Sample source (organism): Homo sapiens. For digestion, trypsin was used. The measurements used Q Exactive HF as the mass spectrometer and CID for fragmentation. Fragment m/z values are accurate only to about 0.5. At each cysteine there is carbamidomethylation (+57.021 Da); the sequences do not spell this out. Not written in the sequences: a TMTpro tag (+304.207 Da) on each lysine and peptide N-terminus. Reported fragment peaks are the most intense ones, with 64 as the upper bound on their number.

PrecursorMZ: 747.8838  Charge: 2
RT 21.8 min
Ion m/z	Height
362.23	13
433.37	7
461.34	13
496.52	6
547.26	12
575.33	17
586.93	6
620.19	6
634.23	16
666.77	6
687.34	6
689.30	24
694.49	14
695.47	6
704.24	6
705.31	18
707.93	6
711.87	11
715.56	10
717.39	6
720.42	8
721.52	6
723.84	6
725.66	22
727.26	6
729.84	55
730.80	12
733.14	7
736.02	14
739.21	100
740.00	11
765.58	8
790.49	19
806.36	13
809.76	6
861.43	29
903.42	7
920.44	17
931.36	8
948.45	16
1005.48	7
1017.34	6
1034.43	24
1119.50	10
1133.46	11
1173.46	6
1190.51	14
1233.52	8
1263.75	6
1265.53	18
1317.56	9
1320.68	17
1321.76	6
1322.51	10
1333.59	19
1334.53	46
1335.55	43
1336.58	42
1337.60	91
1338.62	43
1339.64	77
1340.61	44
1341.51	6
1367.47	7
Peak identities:
y5	547.26
y6	634.23
y7	705.31
y8	806.36
y9	920.44
y10	1034.43
y11	1133.46
b1	362.23
b2	461.34
b3	575.33
b4	689.30
b5	790.49
b6	861.43
b7	948.45
b8	1005.48
b9	1119.50
b10	1233.52
b11	1320.68
y7-H2O	687.34
y9-NH3	903.42
y10-NH3	1017.34
a2	433.37
parent-H2O^2	739.21
b11 M+1	1321.76
Best match: GVNNTASGNNSR
Estimated confidence: 99%
PTMs: only the fixed ones | Chemical formula: C52[13C]7H100N20[15N]2O23 | Calculated mass: 1493.7507 Da | Precursor mass error: +1.6 ppm | Share of listed intensity explained: 36% | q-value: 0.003 | Protein match: ATP-dependent RNA helicase DDX42 (DDX42, Q86XP3) | Protein positions: 786-797 | Order taken from the database: none